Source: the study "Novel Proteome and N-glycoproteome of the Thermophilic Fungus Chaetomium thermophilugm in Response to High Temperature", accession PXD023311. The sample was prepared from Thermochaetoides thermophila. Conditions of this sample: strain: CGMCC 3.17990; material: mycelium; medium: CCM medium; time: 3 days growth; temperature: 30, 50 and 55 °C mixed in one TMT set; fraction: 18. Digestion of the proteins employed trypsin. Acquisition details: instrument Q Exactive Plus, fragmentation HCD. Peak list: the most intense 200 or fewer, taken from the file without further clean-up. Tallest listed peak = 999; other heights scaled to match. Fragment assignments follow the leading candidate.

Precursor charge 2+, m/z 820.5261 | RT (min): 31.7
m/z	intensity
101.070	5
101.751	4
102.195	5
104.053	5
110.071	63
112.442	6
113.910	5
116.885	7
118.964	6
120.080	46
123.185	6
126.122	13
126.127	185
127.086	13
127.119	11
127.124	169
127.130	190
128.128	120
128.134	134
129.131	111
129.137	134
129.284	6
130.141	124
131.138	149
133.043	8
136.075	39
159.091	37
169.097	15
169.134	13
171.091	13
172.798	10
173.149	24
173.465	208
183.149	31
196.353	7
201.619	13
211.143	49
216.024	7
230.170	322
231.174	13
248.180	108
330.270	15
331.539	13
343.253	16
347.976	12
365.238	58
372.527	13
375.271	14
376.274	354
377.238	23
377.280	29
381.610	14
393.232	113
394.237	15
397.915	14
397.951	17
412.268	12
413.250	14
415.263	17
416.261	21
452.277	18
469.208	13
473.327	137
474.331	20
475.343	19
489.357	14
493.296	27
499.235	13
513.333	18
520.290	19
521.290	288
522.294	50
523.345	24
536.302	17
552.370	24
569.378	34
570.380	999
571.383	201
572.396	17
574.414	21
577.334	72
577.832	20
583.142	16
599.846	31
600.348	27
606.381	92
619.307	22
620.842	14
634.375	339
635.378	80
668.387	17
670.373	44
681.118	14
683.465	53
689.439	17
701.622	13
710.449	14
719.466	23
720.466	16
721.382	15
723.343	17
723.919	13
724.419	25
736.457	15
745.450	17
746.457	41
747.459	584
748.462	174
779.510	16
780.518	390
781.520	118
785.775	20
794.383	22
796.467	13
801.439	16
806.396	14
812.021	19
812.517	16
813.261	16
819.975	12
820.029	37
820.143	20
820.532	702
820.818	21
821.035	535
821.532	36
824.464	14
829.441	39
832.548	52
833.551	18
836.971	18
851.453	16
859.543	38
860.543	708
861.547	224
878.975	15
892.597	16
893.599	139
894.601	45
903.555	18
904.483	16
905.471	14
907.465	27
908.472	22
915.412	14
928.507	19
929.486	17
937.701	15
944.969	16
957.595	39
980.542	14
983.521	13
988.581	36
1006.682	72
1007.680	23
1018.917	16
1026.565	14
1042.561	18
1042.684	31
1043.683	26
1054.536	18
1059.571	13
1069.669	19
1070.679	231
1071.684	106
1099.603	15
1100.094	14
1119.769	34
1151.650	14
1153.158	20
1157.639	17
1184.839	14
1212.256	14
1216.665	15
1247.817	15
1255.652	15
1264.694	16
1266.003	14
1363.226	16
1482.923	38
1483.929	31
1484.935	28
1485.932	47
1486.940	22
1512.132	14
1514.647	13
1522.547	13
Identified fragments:
| m/z | ion |
|---|---|
| 376.274 | y1 |
| 473.327 | y2 |
| 570.380 | y3 |
| 683.465 | y4 |
| 780.518 | y5 |
| 893.599 | y6 |
| 1006.682 | y7 |
| 1119.769 | y8 |
| 1247.817 | y9 |
| 393.232 | b1 |
| 521.290 | b2 |
| 634.375 | b3 |
| 747.459 | b4 |
| 860.543 | b5 |
| 957.595 | b6 |
| 1070.679 | b7 |
| 552.370 | y3-H2O |
| 365.238 | a1 |
| 493.296 | a2 |
| 606.381 | a3 |
| 719.466 | a4 |
| 832.548 | a5 |
| 1042.684 | a7 |
| 812.021 | parent-NH3²⁺ |
| 820.532 | parent²⁺ |
| 183.149 | internal LP-CO |
| 211.143 | internal LP |
| 101.070 | imm(Q) |
| 136.075 | imm(Y) |
| 230.170 | whole tag |
| 126.122 | tag reporter |
| 126.127 | tag reporter |
| 127.119 | tag reporter |
| 127.124 | tag reporter |
| 127.130 | tag reporter |
| 128.128 | tag reporter |
| 128.134 | tag reporter |
| 129.131 | tag reporter |
| 129.137 | tag reporter |
| 130.141 | tag reporter |
| 131.138 | tag reporter |
| 231.174 | whole tag isotope |
| 377.280 | y1 isotope |
| 394.237 | b1 isotope |
| 474.331 | y2 isotope |
| 522.294 | b2 isotope |
| 571.383 | y3 isotope |
| 635.378 | b3 isotope |
| 720.466 | a4 isotope |
| 748.462 | b4 isotope |
| 781.520 | y5 isotope |
| 812.517 | parent-NH3²⁺ isotope |
| 821.035 | parent²⁺ isotope |
| 821.532 | parent²⁺ 2nd isotope |
| 833.551 | a5 isotope |
| 861.547 | b5 isotope |
| 894.601 | y6 isotope |
| 1007.680 | y7 isotope |
| 1043.683 | a7 isotope |
| 1071.684 | b7 isotope |
Plausible peptides:
- (+229.16)-YQILLPLPPK(+229.16) (almost certain, 99%)
PTMs: a TMT 6/10/11-plex tag on the N-terminus and a TMT 6/10/11-plex tag on K10
Elemental formula: C75[13C]8H136N14[15N]2O17
Explained intensity: 77%
Source protein: 26S proteasome regulatory subunit 7 homolog (CTHT_0054470, G0SBR1)
Residues: 149-158
Protein's organism: Chaetomium thermophilum
Measured neutral mass: 1639.038 Da
Residues the ladder does not order: none